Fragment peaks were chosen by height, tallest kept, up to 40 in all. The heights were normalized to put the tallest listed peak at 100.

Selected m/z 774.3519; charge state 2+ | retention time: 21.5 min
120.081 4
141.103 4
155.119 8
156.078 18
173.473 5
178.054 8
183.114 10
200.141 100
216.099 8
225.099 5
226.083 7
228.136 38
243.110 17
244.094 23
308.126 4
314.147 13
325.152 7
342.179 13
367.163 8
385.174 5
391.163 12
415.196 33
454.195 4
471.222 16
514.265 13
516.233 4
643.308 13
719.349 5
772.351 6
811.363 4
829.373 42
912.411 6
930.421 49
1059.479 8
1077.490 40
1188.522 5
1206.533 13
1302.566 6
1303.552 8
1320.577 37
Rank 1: NINEFTGEEVTASH
Est. probability: 99%
Modifications: none; Calculated mass: 1546.6900 Da; Mass error: -0.5 ppm; Explained intensity: 90%; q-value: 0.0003; Termini: one end was not made by the enzyme
Assigned peaks:
120.081 4 imm F
141.103 4 none
155.119 8 none
156.078 18 y1
173.473 5 none
178.054 8 none
183.114 10 none
200.141 100 a2
216.099 8 internal NE-CO
225.099 5 y2-H2O
226.083 7 internal NE-H2O
228.136 38 b2
243.110 17 y2
244.094 23 internal NE
308.126 4 none
314.147 13 y3
325.152 7 b3-NH3
342.179 13 b3
367.163 8 none
385.174 5 none
391.163 12 internal NEF
415.196 33 y4
454.195 4 b4-NH3
471.222 16 b4
514.265 13 y5
516.233 4 none
643.308 13 y6
719.349 5 none
772.351 6 y7
811.363 4 y8-H2O
829.373 42 y8
912.411 6 y9-H2O
930.421 49 y9
1059.479 8 y10-H2O
1077.490 40 y10
1188.522 5 y11-H2O
1206.533 13 y11
1302.566 6 y12-H2O
1303.552 8 y12-NH3
1320.577 37 y12

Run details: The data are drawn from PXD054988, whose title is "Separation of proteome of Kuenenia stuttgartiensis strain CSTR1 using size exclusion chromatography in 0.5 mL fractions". Sample source (organism): Candidatus Kuenenia stuttgartensis. Digestion of the proteins employed trypsin. Spectra were acquired by HCD fragmentation; the instrument was Orbitrap Fusion.